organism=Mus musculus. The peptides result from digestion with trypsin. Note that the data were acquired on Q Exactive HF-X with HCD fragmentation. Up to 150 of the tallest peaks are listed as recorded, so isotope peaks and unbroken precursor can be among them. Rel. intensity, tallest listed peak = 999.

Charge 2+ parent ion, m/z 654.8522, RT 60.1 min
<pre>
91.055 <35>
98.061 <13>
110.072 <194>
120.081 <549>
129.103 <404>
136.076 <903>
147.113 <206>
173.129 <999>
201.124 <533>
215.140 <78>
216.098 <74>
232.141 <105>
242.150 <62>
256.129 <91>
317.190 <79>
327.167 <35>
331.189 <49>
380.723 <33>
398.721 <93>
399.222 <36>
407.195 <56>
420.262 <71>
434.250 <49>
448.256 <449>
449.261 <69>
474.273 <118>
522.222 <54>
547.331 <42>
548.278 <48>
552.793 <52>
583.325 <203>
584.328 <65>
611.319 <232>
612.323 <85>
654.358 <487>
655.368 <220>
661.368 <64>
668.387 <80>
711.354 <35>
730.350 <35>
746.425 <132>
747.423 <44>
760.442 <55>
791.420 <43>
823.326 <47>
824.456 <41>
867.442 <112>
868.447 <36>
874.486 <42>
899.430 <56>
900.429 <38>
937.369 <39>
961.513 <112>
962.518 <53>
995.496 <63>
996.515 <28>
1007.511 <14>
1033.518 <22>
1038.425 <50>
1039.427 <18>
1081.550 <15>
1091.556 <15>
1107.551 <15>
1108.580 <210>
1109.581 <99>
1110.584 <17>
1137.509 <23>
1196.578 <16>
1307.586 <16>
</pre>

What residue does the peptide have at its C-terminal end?
Residue: lysine (K).

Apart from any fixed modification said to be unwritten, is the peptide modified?
No.

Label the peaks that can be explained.
  147.113 y1 +K
  434.250 y4 +CAL
  547.331 y5 +L
  746.425 y7 +AQ
  874.486 y8 +Q
  961.513 y9 +S
  1108.580 y10 +F
  201.124 b2 +TV
  129.103 y1-H2O
  1091.556 y10-NH3
  173.129 a2
  120.081 imm. F
  747.423 y7 13C
  962.518 y9 13C
  1109.581 y10 13C
  1110.584 y10 13C2

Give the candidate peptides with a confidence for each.
TVFSQAQLCALK (confidence 0.99)
Probably co-isolated: YPIEHGIITNWDDMEK [z=3] - y3 407.195, y4 522.222, y6 823.326, y7 937.369, y8 1038.425